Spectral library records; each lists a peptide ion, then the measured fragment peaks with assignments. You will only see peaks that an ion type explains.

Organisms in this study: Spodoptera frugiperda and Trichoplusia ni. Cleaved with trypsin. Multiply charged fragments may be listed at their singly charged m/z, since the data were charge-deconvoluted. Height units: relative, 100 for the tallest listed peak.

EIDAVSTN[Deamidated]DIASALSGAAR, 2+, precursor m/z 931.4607
175.1186: 1 (y1); 187.0714: 2 (internal-DA); 215.1392: 7 (a2); 225.1248: 6 (b2-H2O); 243.1335: 2 (b2); 246.1572: 1 (y2); 286.1404: 4 (internal-DAV); 300.1576: 2 (internal-IDA);
340.1503: 19 (b3-H2O); 358.1606: 8 (b3); 374.2174: 4 (y4); 401.2026: 2 (a4); 411.1893: 9 (b4-H2O); 415.1828: 4 (internal-N[Deamidated]DIA); 419.1404: 1 (internal-STN[Deamidated]D); 429.1982: 10 (b4);
461.2470: 6 (y5); 500.2739: 2 (a5); 510.2611: 1 (b5-H2O); 528.2726: 2 (b5); 574.3326: 3 (y6); 645.3705: 5 (y7); 732.4014: 12 (y8); 803.4382: 22 (y9);
916.5229: 15 (y10); 1031.5493: 14 (y11); 1146.5719: 16 (y12); 1247.6281: 21 (y13); 1316.6495: 7 (y14-H2O); 1334.6577: 100 (y14); 1433.7281: 16 (y15)
Estimated confidence: confident, 99%

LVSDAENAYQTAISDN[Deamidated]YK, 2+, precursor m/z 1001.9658
147.1133: 11 (y1); 185.1652: 53 (a2); 201.0850: 10 (internal-AE); 213.1599: 19 (b2); 274.1021: 12 (internal-SDA); 310.1758: 100 (y2); 425.2036: 57 (y3); 627.2596: 86 (y5);
740.3492: 19 (y6); 800.3784: 13 (b8); 811.3798: 20 (y7); 912.4372: 48 (y8); 1023.4724: 15 (y9-NH3); 1040.4742: 16 (y9); 1203.5433: 71 (y10); 1388.6316: 30 (y12);
1517.6542: 15 (y13)
Estimated confidence: confident, 99%